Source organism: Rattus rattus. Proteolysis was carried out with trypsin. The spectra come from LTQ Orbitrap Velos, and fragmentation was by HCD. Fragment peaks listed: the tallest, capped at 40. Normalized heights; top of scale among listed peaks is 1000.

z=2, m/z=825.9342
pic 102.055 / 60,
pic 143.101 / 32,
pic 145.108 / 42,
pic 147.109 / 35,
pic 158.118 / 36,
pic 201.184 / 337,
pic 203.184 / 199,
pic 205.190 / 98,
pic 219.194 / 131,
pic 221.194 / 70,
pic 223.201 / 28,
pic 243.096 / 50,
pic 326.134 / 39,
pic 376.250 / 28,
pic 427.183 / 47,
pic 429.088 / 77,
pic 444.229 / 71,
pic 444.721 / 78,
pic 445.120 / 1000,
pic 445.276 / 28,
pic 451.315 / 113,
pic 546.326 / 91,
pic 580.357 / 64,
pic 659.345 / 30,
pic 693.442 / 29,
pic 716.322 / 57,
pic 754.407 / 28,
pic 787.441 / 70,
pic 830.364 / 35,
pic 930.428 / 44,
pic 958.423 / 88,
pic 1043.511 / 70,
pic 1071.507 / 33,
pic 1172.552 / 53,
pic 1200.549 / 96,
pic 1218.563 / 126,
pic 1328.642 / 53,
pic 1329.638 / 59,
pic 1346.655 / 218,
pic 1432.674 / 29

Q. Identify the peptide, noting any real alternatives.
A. {"[Acetyl]-AETTDRNQIEK[iTRAQ8plex]": "99%"}

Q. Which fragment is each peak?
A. y1+ 451.315, y2+ 580.357, y3+ 693.442, y6++ 546.326, b2+ 243.096, b6+ 716.322, b7+ 830.364, b8+ 958.423, b9+ 1071.507, b10+ 1200.549, b3-H2O+ 326.134, b4-H2O+ 427.183, a8+ 930.428, a9+ 1043.511, a10+ 1172.552, Imm-E 102.055